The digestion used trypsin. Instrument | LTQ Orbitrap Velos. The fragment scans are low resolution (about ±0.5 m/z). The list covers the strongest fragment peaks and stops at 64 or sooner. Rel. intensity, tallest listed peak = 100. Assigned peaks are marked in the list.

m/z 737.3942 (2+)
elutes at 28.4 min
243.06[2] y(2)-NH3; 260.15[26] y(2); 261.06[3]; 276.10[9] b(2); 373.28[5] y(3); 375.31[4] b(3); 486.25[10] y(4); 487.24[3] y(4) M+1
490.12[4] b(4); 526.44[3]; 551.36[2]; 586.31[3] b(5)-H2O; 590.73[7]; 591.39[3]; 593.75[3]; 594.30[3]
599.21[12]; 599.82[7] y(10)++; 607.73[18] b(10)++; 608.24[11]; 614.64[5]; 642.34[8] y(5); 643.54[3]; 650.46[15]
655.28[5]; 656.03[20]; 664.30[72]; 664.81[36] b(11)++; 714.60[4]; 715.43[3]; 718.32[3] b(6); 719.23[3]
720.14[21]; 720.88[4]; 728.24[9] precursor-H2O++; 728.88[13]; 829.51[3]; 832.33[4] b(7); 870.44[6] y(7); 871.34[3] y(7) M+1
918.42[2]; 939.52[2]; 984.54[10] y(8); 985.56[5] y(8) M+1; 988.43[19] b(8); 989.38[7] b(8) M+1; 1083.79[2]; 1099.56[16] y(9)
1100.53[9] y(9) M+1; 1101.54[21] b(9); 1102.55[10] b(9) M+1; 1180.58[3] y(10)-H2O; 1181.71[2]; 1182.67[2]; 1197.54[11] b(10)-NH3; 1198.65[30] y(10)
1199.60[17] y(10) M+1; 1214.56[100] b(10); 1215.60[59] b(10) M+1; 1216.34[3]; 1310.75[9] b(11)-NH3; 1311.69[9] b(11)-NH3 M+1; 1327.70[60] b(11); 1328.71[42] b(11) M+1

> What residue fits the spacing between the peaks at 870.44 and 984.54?
For a gap of 114.10, the match is asparagine (N), with residue mass 114.04.

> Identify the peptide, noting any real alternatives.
{"FQVDNNNRLLLQ": 0.99}

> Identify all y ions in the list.
y2, y3, y4, y5, y7, y8, y9 and y10.

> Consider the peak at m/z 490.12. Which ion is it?
Peak at m/z 490.12, assigned b(4): the first 4 residues (FQVD), charge 1+.

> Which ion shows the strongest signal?
What appears at m/z 1214.56 is b(10), namely the first 10 residues (FQVDNNNRLL), charge 1+.